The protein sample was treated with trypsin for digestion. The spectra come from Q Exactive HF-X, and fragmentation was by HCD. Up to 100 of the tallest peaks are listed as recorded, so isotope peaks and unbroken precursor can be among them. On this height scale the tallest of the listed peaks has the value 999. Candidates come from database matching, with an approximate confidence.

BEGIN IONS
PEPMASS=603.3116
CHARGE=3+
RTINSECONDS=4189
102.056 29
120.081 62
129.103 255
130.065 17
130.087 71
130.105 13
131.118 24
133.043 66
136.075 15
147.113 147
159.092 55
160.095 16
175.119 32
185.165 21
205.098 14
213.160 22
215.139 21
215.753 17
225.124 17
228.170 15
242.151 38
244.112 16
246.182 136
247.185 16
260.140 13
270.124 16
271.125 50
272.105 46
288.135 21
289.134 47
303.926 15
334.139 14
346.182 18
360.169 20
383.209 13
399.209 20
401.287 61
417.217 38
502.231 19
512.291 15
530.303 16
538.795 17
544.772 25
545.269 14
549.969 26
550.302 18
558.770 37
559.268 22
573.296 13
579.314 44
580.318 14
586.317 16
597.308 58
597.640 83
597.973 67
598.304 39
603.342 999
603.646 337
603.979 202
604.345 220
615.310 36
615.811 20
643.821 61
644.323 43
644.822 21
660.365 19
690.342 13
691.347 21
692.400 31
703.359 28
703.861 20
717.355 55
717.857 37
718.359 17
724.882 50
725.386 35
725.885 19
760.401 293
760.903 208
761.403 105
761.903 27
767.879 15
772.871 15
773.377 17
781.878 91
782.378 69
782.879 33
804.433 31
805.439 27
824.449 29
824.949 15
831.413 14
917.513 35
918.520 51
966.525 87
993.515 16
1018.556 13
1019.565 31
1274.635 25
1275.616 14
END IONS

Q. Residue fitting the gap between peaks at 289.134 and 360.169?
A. Taking the difference yields 71.035, in agreement with alanine (A), residue mass 71.037.

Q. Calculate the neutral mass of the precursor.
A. 1806.913 Da = 3 × (m/z − 1.00728).

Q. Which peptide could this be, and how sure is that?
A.
1. C(cam)KAERPTC(cam)LLGFEVK (confidence 99%)

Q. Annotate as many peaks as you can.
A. 102.056 = immonium E; 120.081 = immonium F; 129.103 = y1-H2O+; 130.087 = y1-NH3+; 130.105 = y1-H2O+ isotope; 133.043 = a1+; 147.113 = y1+; 205.098 = int. GF; 228.170 = y2-H2O+; 246.182 = y2+; 247.185 = y2+ isotope; 271.125 = b2-H2O+; 272.105 = b2-NH3+; 289.134 = b2+; 334.139 = int. GFE; 360.169 = b3+; 502.231 = b8++; 549.969 = y14+++; 550.302 = y14+++ isotope; 558.770 = b9++; 559.268 = b9++ isotope; 579.314 = y5+; 580.318 = y5+ isotope; 597.308 = parent-H2O+++; 597.640 = parent-NH3+++; 597.973 = parent-NH3+++ isotope; 598.304 = parent-NH3+++ 2nd isotope; 615.310 = b10++; 615.811 = b10++ isotope; 643.821 = b11++; 644.323 = b11++ isotope; 644.822 = b11++ 2nd isotope; 660.365 = y11++; 692.400 = y6+; 717.355 = b12++; 717.857 = b12++ isotope; 718.359 = b12++ 2nd isotope; 724.882 = y12++; 725.386 = y12++ isotope; 725.885 = y12++ 2nd isotope; 760.401 = y13++; 760.903 = y13++ isotope; 761.403 = y13++ 2nd isotope; 761.903 = y13++ 3rd isotope; 772.871 = b13-H2O++; 773.377 = b13-H2O++ isotope; 781.878 = b13++; 782.378 = b13++ isotope; 782.879 = b13++ 2nd isotope; 824.449 = y14++; 824.949 = y14++ isotope; 831.413 = b14++